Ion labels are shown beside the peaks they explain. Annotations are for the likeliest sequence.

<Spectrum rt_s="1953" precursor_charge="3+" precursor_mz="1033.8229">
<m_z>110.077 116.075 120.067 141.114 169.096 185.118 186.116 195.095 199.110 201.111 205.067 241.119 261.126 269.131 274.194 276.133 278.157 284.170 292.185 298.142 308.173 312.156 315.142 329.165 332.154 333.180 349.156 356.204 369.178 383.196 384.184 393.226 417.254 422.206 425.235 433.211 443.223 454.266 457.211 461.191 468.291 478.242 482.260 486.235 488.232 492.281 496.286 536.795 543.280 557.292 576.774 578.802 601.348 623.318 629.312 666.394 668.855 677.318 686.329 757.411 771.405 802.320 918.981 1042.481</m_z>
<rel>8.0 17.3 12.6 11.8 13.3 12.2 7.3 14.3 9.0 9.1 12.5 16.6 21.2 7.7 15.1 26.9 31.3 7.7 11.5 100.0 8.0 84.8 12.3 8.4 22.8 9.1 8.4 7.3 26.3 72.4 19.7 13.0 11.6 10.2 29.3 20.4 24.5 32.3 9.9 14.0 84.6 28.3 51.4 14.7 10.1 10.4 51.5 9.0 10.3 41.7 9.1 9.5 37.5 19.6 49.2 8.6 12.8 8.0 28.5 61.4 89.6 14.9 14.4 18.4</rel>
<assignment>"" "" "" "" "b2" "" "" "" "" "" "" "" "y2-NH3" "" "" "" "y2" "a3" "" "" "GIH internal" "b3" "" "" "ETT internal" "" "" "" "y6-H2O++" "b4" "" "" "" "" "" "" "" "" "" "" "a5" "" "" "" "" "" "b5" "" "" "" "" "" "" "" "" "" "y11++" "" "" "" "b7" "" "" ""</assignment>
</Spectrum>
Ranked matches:
- APE[+14.0157]ALFQPSFLGM[+15.9949]ESAGIHETTYNSIMK (confidence 20%)
- APEALFQPSFLGM[+15.9949]E[+14.0157]SAGIHETTYNSIMK (confidence 10%)
- APEALFQPSFLGM[+15.9949]ESAGIHE[+14.0157]TTYNSIMK (confidence 5%)
Positional isomers that this scan does not fully resolve.
Observed mass: 3098.447 Da

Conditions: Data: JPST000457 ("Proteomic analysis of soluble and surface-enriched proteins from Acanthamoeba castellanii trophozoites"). Recorded for this sample: organism: Acanthamoeba castellanii; material: trophozoite cells; method: SDS-PAGE gel bands, nanoESI LC-MS/MS. The protease here was trypsin.